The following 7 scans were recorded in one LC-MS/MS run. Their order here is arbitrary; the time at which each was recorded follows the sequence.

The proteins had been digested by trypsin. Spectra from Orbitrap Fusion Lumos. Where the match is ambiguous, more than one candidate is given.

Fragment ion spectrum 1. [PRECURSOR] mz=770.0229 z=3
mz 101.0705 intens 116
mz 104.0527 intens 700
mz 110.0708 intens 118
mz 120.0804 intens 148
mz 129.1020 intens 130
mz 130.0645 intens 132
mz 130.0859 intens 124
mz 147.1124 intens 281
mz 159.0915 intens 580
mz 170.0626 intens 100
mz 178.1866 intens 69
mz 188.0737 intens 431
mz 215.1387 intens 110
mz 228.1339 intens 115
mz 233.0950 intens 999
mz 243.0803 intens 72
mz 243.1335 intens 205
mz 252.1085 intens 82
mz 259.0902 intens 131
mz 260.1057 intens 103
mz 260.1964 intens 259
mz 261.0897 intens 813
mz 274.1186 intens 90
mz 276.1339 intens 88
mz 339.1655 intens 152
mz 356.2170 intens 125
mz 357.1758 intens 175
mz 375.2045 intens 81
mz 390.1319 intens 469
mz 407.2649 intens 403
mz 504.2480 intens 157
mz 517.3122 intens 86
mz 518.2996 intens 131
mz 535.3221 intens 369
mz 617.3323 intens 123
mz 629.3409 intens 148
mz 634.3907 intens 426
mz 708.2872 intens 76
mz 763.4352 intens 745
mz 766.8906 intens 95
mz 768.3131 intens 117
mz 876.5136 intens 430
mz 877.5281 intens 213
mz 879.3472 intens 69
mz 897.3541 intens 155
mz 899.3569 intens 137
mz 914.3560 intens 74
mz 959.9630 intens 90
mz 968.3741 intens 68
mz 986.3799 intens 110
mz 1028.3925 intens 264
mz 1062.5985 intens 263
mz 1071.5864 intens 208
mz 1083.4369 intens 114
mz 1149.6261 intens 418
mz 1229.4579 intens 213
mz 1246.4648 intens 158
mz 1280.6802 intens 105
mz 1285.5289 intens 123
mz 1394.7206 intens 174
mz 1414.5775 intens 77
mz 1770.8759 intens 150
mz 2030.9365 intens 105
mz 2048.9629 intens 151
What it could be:
  MEEMQQHNMSWIEVQFLK 0.99
Explained peaks: 101.07 is imm. Q, 104.05 is imm. M, 110.07 is imm. H, 120.08 is imm. F, 129.10 is y1-H2O, 130.09 is y1-NH3, 147.11 is y1, 159.09 is imm. W, 215.14 is int IE-CO, 228.13 is int VQ, 233.10 is a2, 243.08 is b2-H2O, 243.13 is int IE, 252.11 is int HN, 259.09 is int EE, 260.11 is int MQ, 260.20 is y2, 261.09 is b2, 274.12 is int SW, 276.13 is int QF, 339.17 is int EVQ-H2O, 357.18 is int EVQ, 375.20 is int VQF, 390.13 is b3, 407.26 is y3, 504.25 is int EVQF, 517.31 is y4-H2O, 518.30 is y4-NH3, 535.32 is y4, 634.39 is y5, 763.44 is y6, 876.51 is y7, 914.36 is b7, 959.96 is y15++, 1028.39 is b8, 1062.60 is y8, 1149.63 is y9, 1246.46 is b10, 1280.68 is y10, 1394.72 is y11, 1770.88 is y14-NH3, 2030.94 is y16-NH3
tR = 13.8 min

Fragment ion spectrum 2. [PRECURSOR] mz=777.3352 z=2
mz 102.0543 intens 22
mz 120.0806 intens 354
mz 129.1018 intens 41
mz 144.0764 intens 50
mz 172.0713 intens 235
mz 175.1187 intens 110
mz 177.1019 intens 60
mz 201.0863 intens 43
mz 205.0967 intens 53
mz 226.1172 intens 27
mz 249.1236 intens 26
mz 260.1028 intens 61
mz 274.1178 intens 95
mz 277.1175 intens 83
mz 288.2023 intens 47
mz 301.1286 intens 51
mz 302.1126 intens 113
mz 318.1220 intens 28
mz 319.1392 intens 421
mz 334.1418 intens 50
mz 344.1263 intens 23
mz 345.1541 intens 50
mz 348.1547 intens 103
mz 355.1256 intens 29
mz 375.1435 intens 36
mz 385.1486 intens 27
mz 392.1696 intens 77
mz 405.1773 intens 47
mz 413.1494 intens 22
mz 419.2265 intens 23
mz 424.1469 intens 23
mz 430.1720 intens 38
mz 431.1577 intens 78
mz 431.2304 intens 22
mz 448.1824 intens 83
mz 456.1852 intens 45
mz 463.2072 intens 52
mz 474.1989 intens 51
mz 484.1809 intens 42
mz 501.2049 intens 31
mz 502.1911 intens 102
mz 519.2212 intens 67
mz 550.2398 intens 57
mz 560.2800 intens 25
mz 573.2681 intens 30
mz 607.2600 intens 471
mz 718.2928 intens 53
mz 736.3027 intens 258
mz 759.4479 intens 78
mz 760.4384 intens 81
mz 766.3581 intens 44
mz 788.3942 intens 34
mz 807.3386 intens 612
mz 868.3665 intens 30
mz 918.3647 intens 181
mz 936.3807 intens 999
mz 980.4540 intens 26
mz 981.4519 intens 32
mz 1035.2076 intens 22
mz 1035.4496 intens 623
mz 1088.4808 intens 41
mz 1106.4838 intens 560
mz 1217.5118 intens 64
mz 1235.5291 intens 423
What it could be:
  NGFEAVEAEGSAGC[+57.0215]R 0.99
Explained peaks: 102.05 is imm. E, 120.08 is imm. F, 144.08 is a2, 172.07 is b2, 175.12 is y1, 177.10 is int GF-CO, 201.09 is int EA, 205.10 is int GF, 249.12 is int FE-CO, 277.12 is int FE, 301.13 is b3-H2O, 302.11 is b3-NH3, 318.12 is y2-NH3, 319.14 is b3, 334.14 is int GFE, 348.15 is int FEA, 375.14 is y3-NH3, 392.17 is y3, 405.18 is int GFEA, 430.17 is b4-H2O, 431.16 is b4-NH3, 448.18 is b4, 463.21 is y4, 501.20 is b5-H2O, 502.19 is b5-NH3, 519.22 is b5, 550.24 is y5, 607.26 is y6, 718.29 is y7-H2O, 736.30 is y7, 807.34 is y8, 918.36 is y9-H2O, 936.38 is y9, 1035.45 is y10, 1088.48 is y11-H2O, 1106.48 is y11, 1217.51 is y12-H2O, 1235.53 is y12
tR = 7.6 min

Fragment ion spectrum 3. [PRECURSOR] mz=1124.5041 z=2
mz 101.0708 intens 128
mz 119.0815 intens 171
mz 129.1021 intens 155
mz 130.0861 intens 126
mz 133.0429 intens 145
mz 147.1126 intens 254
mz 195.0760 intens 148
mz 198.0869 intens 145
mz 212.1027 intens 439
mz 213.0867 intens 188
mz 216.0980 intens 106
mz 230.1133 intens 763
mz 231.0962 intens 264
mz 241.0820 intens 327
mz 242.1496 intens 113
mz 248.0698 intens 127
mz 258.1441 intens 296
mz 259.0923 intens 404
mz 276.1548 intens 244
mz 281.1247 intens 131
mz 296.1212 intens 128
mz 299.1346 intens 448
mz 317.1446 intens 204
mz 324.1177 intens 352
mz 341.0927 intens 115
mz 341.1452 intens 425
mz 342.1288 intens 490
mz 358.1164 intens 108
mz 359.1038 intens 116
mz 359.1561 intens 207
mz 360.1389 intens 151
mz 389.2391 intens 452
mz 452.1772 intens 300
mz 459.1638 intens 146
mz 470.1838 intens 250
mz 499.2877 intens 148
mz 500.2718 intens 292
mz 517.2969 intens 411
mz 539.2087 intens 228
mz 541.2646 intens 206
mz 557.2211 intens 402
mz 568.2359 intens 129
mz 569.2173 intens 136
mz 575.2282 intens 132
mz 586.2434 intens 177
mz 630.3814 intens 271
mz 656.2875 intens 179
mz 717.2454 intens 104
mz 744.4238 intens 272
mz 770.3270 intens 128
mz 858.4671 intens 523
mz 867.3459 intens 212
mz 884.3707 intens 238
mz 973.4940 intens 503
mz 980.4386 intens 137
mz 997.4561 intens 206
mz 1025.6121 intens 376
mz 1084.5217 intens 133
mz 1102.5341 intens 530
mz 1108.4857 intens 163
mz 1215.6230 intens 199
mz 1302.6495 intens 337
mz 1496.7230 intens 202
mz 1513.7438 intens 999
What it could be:
  EETQSC[+57.0215]PNSLEDNNLQLEK 0.99
Explained peaks: 101.07 is imm. Q, 129.10 is y1-H2O, 130.09 is y1-NH3, 133.04 is imm. C(cam), 147.11 is y1, 198.09 is int QS-H2O, 212.10 is int PN, 216.10 is int QS, 230.11 is int TQ, 231.10 is a2, 241.08 is b2-H2O, 242.15 is int LQ, 248.07 is int SC[+57.0215], 258.14 is y2-H2O, 259.09 is b2, 276.15 is y2, 281.12 is int PNS-H2O, 299.13 is int PNS, 317.14 is int TQS, 341.15 is int ETQ-H2O, 342.13 is b3-H2O, 359.16 is int ETQ, 360.14 is b3, 389.24 is y3, 459.16 is int SC[+57.0215]PN, 470.18 is b4-H2O, 499.29 is y4-H2O, 500.27 is y4-NH3, 517.30 is y4, 541.26 is int PNSLE, 557.22 is b5-H2O, 575.23 is b5, 630.38 is y5, 656.29 is int PNSLED, 717.25 is b6-H2O, 744.42 is y6, 858.47 is y7, 973.49 is y8, 1084.52 is y9-H2O, 1102.53 is y9, 1215.62 is y10, 1302.65 is y11, 1496.72 is y13-NH3, 1513.74 is y13
tR = 9.1 min

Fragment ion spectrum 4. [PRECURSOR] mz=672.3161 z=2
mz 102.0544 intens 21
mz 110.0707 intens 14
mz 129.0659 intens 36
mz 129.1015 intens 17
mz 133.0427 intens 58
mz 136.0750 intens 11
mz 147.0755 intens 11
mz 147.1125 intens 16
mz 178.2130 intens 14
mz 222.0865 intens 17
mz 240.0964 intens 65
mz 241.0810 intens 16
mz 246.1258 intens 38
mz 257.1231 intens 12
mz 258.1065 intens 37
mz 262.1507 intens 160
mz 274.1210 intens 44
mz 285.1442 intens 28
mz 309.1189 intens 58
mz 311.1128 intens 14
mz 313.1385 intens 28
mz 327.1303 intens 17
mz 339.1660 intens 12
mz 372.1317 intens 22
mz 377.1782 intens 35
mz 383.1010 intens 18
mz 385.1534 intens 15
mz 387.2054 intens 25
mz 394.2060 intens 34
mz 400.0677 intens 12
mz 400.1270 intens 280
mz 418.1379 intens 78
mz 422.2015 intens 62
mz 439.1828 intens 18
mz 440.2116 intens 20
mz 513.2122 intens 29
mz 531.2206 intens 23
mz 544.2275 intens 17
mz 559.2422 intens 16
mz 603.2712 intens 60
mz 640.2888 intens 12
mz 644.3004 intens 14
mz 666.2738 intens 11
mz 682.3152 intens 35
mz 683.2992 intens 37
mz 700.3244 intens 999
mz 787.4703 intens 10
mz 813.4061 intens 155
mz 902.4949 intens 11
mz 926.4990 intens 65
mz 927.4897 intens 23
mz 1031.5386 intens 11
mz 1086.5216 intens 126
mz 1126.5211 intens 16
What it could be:
  EQC[+57.0215]LLPPEDSR 0.99
Explained peaks: 102.05 is a1, 133.04 is imm. C(cam), 240.10 is b2-H2O, 241.08 is b2-NH3, 246.13 is int C[+57.0215]L-CO, 258.11 is b2, 262.15 is y2, 274.12 is int C[+57.0215]L, 377.18 is y3, 387.21 is int C[+57.0215]LL, 400.13 is b3-H2O, 418.14 is b3, 439.18 is int PPED, 513.21 is b4-H2O, 531.22 is b4, 603.27 is y5, 644.30 is b5, 682.32 is y6-H2O, 683.30 is y6-NH3, 700.32 is y6, 813.41 is y7, 926.50 is y8, 1086.52 is y9
tR = 8.1 min

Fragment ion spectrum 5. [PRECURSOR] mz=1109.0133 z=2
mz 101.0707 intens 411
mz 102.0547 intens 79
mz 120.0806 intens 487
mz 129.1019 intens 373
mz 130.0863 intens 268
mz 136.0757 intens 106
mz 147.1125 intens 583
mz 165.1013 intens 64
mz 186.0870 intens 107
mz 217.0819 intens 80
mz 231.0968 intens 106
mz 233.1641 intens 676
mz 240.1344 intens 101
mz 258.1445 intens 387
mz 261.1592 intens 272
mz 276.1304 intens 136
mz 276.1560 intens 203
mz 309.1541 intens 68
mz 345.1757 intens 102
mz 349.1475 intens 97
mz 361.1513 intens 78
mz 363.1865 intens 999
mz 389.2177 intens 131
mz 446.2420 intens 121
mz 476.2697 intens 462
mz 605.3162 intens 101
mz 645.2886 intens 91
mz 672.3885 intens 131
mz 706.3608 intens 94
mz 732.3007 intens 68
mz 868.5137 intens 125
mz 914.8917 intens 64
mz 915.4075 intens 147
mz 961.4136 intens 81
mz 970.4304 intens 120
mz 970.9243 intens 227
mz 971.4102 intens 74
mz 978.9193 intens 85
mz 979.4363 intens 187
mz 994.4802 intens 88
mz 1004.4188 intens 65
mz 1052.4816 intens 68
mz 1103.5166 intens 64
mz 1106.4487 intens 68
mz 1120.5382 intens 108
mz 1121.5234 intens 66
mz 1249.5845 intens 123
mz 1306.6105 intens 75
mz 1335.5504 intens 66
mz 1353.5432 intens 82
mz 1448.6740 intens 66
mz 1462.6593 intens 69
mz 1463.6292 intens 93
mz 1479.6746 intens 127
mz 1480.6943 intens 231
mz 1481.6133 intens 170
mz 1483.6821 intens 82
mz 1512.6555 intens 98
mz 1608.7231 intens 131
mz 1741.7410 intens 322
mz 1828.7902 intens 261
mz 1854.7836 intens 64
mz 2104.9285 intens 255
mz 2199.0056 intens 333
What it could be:
  LFQGYETEEREETELSEK 0.99
Explained peaks: 101.07 is imm. Q, 102.05 is imm. E, 120.08 is imm. F, 129.10 is y1-H2O, 130.09 is y1-NH3, 136.08 is imm. Y, 147.11 is y1, 186.09 is int QG, 217.08 is int SE, 231.10 is int ET, 233.16 is a2, 258.14 is y2-H2O, 261.16 is b2, 276.16 is y2, 345.18 is y3-H2O, 349.15 is int QGY, 363.19 is y3, 389.22 is b3, 446.24 is b4, 476.27 is y4, 605.32 is y5, 706.36 is y6, 914.89 is y15++, 970.43 is y16-NH3++, 970.92 is y16-NH3++ isotope, 978.92 is y16++, 1052.48 is y17++, 1103.52 is y9-NH3, 1120.54 is y9, 1249.58 is y10, 1462.66 is y12-NH3, 1479.67 is y12, 1608.72 is y13, 1741.74 is b14, 1828.79 is y15
tR = 8.8 min

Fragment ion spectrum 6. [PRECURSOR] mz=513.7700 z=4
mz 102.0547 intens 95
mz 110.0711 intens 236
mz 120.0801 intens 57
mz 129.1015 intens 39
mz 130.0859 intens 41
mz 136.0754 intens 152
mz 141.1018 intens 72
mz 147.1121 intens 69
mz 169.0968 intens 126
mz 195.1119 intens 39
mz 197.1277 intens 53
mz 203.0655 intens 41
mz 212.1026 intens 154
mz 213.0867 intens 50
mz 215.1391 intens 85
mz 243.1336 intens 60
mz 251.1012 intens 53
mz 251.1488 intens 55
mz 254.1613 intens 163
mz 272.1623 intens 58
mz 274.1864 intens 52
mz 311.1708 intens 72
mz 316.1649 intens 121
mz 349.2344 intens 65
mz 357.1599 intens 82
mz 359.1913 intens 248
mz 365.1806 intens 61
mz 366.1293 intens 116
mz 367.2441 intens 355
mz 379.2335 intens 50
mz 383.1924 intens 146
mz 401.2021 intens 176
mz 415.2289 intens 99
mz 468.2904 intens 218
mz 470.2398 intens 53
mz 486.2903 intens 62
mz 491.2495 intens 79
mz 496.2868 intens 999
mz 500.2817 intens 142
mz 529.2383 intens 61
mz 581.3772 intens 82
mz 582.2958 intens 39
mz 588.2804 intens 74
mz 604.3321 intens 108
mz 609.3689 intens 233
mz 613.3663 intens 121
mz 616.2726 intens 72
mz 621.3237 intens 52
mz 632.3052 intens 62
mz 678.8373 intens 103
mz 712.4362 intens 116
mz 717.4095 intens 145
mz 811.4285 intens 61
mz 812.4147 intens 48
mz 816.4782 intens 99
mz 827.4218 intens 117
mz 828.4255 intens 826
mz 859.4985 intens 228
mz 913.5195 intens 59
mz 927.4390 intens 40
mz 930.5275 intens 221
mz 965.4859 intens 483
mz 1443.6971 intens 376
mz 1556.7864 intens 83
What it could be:
  RPIELSDYIHPVC[+57.0215]LPDK 0.99
Explained peaks: 102.05 is imm. E, 110.07 is imm. H, 129.10 is y1-H2O, 130.09 is y1-NH3, 136.08 is imm. Y, 147.11 is y1, 197.13 is int PV, 203.07 is int SD, 213.09 is int PD, 215.14 is int IE-CO, 243.13 is int IE, 251.15 is int IH, 254.16 is b2, 349.23 is b3-H2O, 357.16 is int PVC[+57.0215], 359.19 is y3, 366.13 is int SDY, 367.24 is b3, 468.29 is a4, 470.24 is int PVC[+57.0215]L, 496.29 is b4, 529.24 is int DYIH, 581.38 is a5, 609.37 is b5, 621.32 is y10++, 632.31 is y5, 678.84 is y11++, 811.43 is b7, 828.43 is y7, 965.49 is y8, 1443.70 is y12, 1556.79 is y13
tR = 12.1 min

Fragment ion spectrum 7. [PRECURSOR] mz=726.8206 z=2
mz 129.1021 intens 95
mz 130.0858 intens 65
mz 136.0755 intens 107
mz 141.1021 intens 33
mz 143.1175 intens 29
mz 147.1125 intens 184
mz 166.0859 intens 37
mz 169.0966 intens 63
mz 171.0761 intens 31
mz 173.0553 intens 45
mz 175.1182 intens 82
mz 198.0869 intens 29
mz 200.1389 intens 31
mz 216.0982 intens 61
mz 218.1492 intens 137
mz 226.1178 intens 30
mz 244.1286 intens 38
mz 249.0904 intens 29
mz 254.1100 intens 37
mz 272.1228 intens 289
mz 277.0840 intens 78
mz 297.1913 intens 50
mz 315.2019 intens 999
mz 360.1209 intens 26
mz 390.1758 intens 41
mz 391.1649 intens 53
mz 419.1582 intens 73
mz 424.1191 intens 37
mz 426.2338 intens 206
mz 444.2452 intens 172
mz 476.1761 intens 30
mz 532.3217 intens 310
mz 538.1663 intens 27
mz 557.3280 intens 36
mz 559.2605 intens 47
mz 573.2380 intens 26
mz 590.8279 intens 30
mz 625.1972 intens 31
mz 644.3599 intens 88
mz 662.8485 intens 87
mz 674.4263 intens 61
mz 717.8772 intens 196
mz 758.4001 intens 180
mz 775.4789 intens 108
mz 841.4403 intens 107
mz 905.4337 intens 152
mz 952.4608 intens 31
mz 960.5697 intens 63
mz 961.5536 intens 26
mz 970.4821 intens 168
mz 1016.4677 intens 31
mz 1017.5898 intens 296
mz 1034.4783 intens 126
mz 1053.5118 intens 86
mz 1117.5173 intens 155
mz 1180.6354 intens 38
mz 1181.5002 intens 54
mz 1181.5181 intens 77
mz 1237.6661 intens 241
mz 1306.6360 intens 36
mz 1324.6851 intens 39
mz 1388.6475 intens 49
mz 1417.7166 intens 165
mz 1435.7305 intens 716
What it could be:
  DGVM[+15.9949]EM[+15.9949]NSIEPAK 0.99
Explained peaks: 129.10 is y1-H2O, 130.09 is y1-NH3, 141.10 is int PA-CO, 147.11 is y1, 169.10 is int PA, 173.06 is b2, 200.14 is y2-H2O, 218.15 is y2, 244.13 is a3, 249.09 is int M[+15.9949]E-CO, 254.11 is b3-H2O, 272.12 is b3, 277.08 is int M[+15.9949]E, 297.19 is y3-H2O, 315.20 is y3, 391.16 is a4, 419.16 is b4, 424.12 is int M[+15.9949]EM[+15.9949], 426.23 is y4-H2O, 444.25 is y4, 538.17 is int M[+15.9949]EM[+15.9949]N, 557.33 is y5, 644.36 is y6, 758.40 is y7, 841.44 is y8-CH4SO, 905.43 is y8, 970.48 is y9-CH4SO, 1016.47 is y9-H2O, 1034.48 is y9, 1117.52 is y10-CH4SO, 1181.52 is y10
tR = 6.1 min